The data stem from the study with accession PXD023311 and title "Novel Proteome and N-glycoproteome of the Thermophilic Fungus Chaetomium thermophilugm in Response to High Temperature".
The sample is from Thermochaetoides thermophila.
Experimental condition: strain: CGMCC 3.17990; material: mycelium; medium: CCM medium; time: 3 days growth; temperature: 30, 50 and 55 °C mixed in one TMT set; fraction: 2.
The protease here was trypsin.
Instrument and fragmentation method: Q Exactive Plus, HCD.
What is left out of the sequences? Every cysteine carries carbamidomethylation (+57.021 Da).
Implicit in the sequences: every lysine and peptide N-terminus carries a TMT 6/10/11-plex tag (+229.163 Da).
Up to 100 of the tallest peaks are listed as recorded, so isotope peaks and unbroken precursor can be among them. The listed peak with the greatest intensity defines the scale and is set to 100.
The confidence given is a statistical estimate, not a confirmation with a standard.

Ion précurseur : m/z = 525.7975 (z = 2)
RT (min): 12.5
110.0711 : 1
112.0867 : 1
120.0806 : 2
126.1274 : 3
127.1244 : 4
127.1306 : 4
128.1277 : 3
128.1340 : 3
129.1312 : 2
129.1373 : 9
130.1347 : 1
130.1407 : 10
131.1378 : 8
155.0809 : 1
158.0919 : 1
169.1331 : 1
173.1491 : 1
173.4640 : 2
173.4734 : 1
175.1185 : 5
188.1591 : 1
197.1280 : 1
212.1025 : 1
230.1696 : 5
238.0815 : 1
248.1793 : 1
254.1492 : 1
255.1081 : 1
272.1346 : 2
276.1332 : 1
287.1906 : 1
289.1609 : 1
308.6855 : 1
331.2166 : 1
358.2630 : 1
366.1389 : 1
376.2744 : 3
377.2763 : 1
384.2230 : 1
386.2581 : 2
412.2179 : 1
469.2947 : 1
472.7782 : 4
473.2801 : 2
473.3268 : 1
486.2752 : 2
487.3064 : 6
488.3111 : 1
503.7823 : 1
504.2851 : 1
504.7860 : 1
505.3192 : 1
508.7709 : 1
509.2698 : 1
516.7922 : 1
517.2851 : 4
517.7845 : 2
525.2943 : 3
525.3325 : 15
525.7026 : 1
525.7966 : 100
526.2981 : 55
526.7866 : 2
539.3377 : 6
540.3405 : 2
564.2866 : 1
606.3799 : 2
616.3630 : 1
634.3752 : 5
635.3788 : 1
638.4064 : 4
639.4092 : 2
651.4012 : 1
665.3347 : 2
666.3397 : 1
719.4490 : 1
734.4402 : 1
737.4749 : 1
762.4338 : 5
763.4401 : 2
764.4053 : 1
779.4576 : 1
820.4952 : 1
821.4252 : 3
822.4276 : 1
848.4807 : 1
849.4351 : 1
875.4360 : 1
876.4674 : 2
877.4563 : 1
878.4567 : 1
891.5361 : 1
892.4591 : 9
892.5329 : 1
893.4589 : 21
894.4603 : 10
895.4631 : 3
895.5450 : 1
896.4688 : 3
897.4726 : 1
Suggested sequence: GVTFQNR [0.99]
Formula: C43[13C]4H76N13[15N]O13
Theoretical neutral mass: 1049.5821 Da
Mass error: -1.6 ppm
Intensity explained: 67%
Protein's organism: Chaetomium thermophilum
Observed mass: 1049.580 Da
Peak assignments:
175.1185	y1
289.1609	y2
564.2866	y4
665.3347	y5
764.4053	y6
287.1906	b1
386.2581	b2
487.3064	b3
634.3752	b4
762.4338	b5
876.4674	b6
158.0919	y1-NH3
272.1346	y2-NH3
469.2947	b3-H2O
616.3630	b4-H2O
358.2630	a2
606.3799	a4
734.4402	a5
848.4807	a6
516.7922	p-H2O++
517.2851	p-NH3++
525.7966	p++
112.0867	imm. R-NH3
120.0806	imm. F
230.1696	whole tag
126.1274	reporter
127.1244	reporter
127.1306	reporter
128.1277	reporter
128.1340	reporter
129.1312	reporter
129.1373	reporter
130.1347	reporter
130.1407	reporter
131.1378	reporter
488.3111	b3 isotope
517.7845	p-NH3++ isotope
526.2981	p++ isotope
635.3788	b4 isotope
666.3397	y5 isotope
763.4401	b5 isotope